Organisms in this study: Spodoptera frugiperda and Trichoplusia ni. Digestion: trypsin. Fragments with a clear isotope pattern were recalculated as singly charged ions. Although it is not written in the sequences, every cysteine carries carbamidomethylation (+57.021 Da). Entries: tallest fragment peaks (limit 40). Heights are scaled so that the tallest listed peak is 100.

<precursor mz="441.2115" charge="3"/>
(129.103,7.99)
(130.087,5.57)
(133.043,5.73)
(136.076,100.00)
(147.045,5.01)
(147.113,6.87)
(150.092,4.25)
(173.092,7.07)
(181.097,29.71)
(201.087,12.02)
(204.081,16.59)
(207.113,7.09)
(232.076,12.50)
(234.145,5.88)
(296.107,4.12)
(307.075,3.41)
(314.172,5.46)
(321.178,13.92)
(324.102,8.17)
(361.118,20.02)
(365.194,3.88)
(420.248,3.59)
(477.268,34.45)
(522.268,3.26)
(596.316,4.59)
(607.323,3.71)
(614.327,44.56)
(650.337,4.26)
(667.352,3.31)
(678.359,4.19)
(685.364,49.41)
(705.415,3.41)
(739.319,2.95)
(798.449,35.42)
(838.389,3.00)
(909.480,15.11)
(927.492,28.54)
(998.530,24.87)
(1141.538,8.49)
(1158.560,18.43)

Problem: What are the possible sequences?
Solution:
#1 YCAEIAHGVSSK (very high)

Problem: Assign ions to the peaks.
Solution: 129.103 -> y1-H2O; 130.087 -> y1-NH3; 133.043 -> imm C(cam); 136.076 -> imm Y; 147.113 -> y1; 173.092 -> internal AE-CO; 201.087 -> internal AE; 204.081 -> internal CA-CO; 232.076 -> internal CA; 234.145 -> y2; 296.107 -> a2; 314.172 -> internal AEI; 321.178 -> y3; 324.102 -> b2; 361.118 -> internal CAE; 365.194 -> internal AHGV; 420.248 -> y4; 477.268 -> y5; 596.316 -> y6-H2O; 614.327 -> y6; 667.352 -> y7-H2O; 685.364 -> y7; 798.449 -> y8; 909.480 -> y9-H2O; 927.492 -> y9; 998.530 -> y10; 1141.538 -> y11-NH3; 1158.560 -> y11

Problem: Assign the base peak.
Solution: The annotation at m/z 136.076 is imm Y, which stands for the immonium ion of tyrosine.

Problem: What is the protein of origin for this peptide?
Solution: Large ribosomal subunit protein eL32 (RpL32, Q962T1, Spodoptera frugiperda), residues 94 to 105 (other genes whose proteins hold it: 1).